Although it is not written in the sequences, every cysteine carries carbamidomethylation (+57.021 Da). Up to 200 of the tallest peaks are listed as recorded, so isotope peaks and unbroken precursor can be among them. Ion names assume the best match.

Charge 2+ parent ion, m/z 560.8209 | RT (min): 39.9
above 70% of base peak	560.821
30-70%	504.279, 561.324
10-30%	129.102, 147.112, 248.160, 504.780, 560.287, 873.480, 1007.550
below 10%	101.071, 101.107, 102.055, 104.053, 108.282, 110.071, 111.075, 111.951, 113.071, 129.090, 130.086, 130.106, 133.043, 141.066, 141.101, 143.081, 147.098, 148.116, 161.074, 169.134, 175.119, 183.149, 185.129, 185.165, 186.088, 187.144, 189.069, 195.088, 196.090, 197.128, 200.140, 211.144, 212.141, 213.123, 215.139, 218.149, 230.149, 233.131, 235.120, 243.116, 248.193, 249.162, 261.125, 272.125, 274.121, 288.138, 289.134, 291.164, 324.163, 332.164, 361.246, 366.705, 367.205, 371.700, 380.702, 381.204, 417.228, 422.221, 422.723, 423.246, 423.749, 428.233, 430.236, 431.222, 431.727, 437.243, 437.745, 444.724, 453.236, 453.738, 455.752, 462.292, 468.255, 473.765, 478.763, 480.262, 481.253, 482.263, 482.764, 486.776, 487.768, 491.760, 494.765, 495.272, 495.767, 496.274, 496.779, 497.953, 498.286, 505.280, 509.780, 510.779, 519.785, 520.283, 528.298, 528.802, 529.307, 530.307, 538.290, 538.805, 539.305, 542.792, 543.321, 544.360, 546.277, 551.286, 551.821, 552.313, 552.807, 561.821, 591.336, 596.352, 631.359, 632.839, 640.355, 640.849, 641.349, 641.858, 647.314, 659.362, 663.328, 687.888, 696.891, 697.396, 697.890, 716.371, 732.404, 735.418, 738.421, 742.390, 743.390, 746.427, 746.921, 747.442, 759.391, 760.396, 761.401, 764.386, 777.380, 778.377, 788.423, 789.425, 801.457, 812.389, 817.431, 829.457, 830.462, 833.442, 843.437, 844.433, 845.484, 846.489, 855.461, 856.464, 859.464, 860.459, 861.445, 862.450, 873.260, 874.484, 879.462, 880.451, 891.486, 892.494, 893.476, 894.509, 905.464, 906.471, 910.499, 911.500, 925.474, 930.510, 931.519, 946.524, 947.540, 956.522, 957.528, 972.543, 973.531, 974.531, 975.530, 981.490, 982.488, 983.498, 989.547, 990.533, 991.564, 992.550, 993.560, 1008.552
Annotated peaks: 560.821 [p 2+], 561.324 [p 2+ isotope], 504.279 [y8 2+], 129.102 [y1-H2O], 504.780 [y8 2+ isotope], 248.160 [y2], 1007.550 [y8], 147.112 [y1], 873.480 [b7], 974.531 [b8], 760.396 [b6], 1008.552 [y8 isotope], 130.086 [y1-NH3], 845.484 [a7], 910.499 [y7], 874.484 [b7 isotope], 552.313 [p-NH3 2+], 495.767 [y8-NH3 2+], 230.149 [y2-H2O], 187.144 [internal TI-CO], 975.530 [b8 isotope], 495.272 [y8-H2O 2+], 956.522 [b8-H2O], 761.401 [b6 isotope], 846.489 [a7 isotope], 911.500 [y7 isotope], 380.702 [b6 2+], 561.821 [p 2+ 2nd isotope], 183.149 [a2], 211.144 [b2], 989.547 [y8-H2O], 249.162 [y2 isotope], 747.442 [y6], 487.768 [b8 2+], 957.528 [b8-H2O isotope], 462.292 [y4], 732.404 [a6], 101.107 [immonium K], 437.243 [b7 2+], 455.752 [y7 2+], 361.246 [y3], 647.314 [internal PYRET], 505.280 [y8 2+ 2nd isotope], 130.106 [y1-H2O isotope], 530.307 [b4], 215.139 [internal TI], 148.116 [y1 isotope], 742.390 [b6-H2O], 371.700 [b6-H2O 2+], 893.476 [y7-NH3], 381.204 [b6 2+ isotope], 892.494 [y7-H2O], 591.336 [y5], 478.763 [b8-H2O 2+], 102.055 [immonium E], 437.745 [b7 2+ isotope], 197.128 [internal TI-H2O]
Matches:
1. IPYRETITK (confidence 99%)
Modifications: none; Theoretical neutral mass: 1119.6288 Da; Precursor error: -1.4 ppm; Explained intensity: 71%; Bonds covered: 8 of 8
Apparently also in the isolation window: M[Oxidation]LAEDLKQR [z=2] - 175.119 [y1], 261.125 [b2], 332.164 [b3], 544.360 [y4], 788.423 [y6], 859.464 [y7], 972.543 [y8]

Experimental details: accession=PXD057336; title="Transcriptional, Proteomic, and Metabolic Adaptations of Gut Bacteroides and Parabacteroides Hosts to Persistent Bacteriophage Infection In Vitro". The enzyme used for digestion was trypsin. Fragmentation was carried out by HCD, with Orbitrap Exploris 480 as the instrument.